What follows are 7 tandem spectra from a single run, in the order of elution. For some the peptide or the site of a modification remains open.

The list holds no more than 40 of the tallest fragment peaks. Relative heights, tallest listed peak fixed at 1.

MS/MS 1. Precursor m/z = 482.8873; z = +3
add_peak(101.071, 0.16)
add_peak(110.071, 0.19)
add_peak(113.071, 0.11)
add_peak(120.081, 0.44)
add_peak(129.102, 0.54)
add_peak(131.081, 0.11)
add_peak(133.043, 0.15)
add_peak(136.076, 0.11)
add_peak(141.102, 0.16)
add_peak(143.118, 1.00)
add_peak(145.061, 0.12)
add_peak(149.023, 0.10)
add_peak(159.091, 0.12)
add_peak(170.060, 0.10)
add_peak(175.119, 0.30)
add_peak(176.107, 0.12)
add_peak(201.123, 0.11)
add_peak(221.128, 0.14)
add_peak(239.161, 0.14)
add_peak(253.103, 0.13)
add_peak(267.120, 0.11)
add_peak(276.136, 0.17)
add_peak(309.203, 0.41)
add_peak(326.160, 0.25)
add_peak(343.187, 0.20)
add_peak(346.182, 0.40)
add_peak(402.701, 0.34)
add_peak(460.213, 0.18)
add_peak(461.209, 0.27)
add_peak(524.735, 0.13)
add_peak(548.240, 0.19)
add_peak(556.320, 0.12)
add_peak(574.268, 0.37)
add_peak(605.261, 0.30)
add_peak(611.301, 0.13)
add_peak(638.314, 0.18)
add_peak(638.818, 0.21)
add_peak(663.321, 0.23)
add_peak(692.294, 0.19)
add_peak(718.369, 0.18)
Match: WRPGNSGSGSDGNR (firm, 99%)
Error: +0.3 ppm | Share of listed intensity explained: 26% | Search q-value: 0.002
Peak annotations: 175.119: y1; 346.182: y3; 461.209: y4; 548.240: y5; 605.261: y6; 692.294: y7; 343.187: b2; 611.301: b5; 326.160: b2-NH3; 159.091: W immonium

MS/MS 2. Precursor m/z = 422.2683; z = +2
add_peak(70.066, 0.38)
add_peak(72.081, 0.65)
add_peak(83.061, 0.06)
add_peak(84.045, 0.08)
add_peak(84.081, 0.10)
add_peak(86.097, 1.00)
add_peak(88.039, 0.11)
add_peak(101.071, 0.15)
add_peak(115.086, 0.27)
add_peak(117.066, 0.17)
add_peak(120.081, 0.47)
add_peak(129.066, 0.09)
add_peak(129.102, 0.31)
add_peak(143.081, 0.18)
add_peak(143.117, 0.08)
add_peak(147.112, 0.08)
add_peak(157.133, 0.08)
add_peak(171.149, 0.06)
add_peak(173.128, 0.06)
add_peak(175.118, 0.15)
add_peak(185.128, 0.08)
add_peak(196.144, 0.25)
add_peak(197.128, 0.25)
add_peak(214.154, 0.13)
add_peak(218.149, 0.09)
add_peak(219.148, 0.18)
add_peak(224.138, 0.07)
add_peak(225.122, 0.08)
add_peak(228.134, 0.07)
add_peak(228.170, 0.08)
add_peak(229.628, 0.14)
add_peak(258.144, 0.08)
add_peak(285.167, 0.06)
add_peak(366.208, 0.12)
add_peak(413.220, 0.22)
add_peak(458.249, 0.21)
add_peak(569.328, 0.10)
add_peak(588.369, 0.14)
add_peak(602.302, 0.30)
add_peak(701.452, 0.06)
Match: AALSVAIAK (fair, 65%)
Peak annotations: 147.112: y1; 218.149: y2; 588.369: y6; 701.452: y7; 143.081: b2; 129.102: y1-H2O; 115.086: a2; 228.170: a3; 258.144: SVA internal; 72.081: V immonium; 84.081: K-NH3 immonium; 86.097: L/I immonium

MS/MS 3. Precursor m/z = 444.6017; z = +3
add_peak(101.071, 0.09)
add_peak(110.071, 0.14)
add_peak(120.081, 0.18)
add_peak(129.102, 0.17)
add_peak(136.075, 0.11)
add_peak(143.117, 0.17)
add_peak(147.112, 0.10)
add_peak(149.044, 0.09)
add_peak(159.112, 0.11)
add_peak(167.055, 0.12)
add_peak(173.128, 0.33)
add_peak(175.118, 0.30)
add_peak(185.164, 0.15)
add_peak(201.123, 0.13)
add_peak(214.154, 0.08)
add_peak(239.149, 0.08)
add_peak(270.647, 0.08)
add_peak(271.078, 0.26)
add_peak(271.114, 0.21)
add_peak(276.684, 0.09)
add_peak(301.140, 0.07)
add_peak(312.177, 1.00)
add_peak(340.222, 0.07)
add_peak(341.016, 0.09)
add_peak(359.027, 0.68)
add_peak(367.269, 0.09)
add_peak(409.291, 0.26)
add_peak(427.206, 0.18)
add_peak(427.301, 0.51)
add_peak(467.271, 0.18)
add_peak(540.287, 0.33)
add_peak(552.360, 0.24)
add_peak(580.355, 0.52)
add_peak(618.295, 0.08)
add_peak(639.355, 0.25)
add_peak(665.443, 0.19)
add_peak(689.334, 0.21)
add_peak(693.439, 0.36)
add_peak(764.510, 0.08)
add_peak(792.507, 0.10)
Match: VRPGGLLVIDHR (firm, 99%)
Error: -0.1 ppm | Share of listed intensity explained: 50% | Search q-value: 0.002
Peak annotations: 175.118: y1; 312.177: y2; 427.206: y3; 540.287: y4; 270.647: y4++; 639.355: y5; 467.271: b5; 580.355: b6; 693.439: b7; 792.507: b8; 239.149: b2-NH3; 120.081: b2-NH3++; 552.360: a6; 665.443: a7; 764.510: a8; 110.071: H immonium

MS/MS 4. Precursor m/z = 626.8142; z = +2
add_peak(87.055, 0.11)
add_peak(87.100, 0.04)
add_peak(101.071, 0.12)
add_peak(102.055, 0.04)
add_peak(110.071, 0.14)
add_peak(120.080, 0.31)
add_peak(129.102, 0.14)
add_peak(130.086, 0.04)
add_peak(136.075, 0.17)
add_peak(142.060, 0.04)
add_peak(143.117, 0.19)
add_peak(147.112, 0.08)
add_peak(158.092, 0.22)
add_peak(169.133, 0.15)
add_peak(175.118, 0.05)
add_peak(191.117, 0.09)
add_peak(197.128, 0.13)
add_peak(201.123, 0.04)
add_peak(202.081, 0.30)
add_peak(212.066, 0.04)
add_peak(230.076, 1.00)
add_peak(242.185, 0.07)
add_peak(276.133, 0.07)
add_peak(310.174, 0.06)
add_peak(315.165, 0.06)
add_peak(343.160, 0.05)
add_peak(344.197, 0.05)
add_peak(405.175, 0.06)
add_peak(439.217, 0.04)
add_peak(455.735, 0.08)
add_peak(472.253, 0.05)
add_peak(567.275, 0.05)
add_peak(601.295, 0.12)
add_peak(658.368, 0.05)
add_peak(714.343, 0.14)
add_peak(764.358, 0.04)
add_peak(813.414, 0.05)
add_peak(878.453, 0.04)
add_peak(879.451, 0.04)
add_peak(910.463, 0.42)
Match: [+57.0215]-GDIPVFQEYK (fair, 65%) / GD[+57.0215]IPVFQEYK (speculative, 5%)
Positional isomers that this scan does not fully resolve.
Peak annotations (best match): 147.112: y1; 310.174: y2; 439.217: y3; 567.275: y4; 714.343: y5; 813.414: y6; 910.463: y7; 455.735: y7++; 230.076: b2; 343.160: b3; 129.102: y1-H2O; 130.086: y1-NH3; 212.066: b2-H2O; 87.055: a1; 202.081: a2; 315.165: a3; 169.133: PV-CO internal; 197.128: PV internal; 276.133: FQ internal; 344.197: PVF internal; 405.175: FQE internal; 472.253: PVFQ internal; 601.295: PVFQE internal; 764.358: PVFQEY internal; 101.071: Q immonium; 102.055: E immonium; 120.080: F immonium; 136.075: Y immonium

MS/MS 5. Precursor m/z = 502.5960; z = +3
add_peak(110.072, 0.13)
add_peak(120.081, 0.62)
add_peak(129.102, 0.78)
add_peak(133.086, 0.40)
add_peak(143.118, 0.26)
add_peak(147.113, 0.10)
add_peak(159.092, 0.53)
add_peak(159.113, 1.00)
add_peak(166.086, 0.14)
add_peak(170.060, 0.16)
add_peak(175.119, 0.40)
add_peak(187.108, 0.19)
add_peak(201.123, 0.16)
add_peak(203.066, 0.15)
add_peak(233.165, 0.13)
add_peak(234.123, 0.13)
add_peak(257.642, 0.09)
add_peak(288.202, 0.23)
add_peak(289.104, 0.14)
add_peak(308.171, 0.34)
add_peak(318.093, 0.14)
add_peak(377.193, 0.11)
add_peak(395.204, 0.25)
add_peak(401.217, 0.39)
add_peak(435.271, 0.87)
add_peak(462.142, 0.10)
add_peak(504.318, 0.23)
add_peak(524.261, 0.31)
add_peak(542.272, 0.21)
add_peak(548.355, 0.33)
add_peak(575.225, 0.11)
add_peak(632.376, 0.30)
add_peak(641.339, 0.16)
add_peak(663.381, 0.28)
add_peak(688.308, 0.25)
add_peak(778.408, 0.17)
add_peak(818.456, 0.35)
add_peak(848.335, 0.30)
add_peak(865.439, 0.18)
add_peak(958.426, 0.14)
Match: [+57.0215]-LHSFVSDDIFLR (fair, 70%) / LH[+57.0215]SFVSDDIFLR (speculative, 5%)
Positional isomers that this scan does not fully resolve.
Peak annotations (best match): 175.119: y1; 288.202: y2; 435.271: y3; 548.355: y4; 663.381: y5; 778.408: y6; 865.439: y7; 308.171: b2; 395.204: b3; 542.272: b4; 641.339: b5; 958.426: b8; 377.193: b3-H2O; 524.261: b4-H2O; 143.118: a1; 159.113: VS-CO internal; 187.108: VS internal; 203.066: SD internal; 318.093: SDD internal; 110.072: H immonium; 120.081: F immonium

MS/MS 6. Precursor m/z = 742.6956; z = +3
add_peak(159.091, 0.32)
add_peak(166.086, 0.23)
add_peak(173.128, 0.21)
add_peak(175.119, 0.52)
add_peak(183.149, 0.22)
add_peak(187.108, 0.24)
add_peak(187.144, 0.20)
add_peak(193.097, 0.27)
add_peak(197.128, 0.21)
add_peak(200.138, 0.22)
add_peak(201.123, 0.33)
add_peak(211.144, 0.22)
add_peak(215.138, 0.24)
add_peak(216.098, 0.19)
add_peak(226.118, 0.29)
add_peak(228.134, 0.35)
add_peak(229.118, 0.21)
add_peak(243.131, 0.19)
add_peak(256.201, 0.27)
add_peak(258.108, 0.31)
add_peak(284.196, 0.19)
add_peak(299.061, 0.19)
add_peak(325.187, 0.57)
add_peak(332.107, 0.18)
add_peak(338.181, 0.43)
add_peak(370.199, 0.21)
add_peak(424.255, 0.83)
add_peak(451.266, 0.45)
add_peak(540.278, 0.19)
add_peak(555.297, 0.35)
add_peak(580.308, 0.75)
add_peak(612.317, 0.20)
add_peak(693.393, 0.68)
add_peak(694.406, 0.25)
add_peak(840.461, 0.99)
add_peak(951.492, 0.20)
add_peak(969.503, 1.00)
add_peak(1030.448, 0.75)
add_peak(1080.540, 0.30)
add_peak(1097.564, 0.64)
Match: [+57.0215]-APVVMGSSEDVQEFLEIYR (fair, 75%)
Peak annotations: 175.119: y1; 338.181: y2; 451.266: y3; 580.308: y4; 693.393: y5; 840.461: y6; 969.503: y7; 1097.564: y8; 226.118: b2; 325.187: b3; 424.255: b4; 555.297: b5; 612.317: b6; 1030.448: b10; 951.492: y7-H2O; 1080.540: y8-NH3; 540.278: y8-H2O++; 197.128: PV internal; 200.138: VQ-CO internal; 228.134: VQ internal; 258.108: QE internal; 332.107: SED internal

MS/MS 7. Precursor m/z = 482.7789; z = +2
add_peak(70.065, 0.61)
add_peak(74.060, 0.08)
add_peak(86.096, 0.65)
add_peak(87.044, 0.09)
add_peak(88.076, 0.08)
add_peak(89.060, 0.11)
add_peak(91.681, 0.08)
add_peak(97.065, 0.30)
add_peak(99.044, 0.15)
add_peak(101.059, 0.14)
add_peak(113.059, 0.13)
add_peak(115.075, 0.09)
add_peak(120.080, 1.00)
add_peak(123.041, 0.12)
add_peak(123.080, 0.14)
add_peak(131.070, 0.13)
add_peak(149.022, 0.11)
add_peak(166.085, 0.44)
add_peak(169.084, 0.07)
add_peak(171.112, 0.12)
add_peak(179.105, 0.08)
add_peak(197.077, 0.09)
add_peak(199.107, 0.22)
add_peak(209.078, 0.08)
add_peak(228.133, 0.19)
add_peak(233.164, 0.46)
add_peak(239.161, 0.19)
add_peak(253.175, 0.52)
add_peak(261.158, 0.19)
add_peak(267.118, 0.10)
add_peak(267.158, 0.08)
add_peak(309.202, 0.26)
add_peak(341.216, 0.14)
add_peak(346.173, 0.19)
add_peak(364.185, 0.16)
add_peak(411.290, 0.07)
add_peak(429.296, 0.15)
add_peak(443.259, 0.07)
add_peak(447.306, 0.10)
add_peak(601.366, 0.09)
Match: unassigned

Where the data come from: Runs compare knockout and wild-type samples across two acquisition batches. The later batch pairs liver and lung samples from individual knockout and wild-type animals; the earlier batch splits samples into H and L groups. Sample conditions: material: liver. Enzymatic digestion was performed using trypsin. Dissociation method: HCD.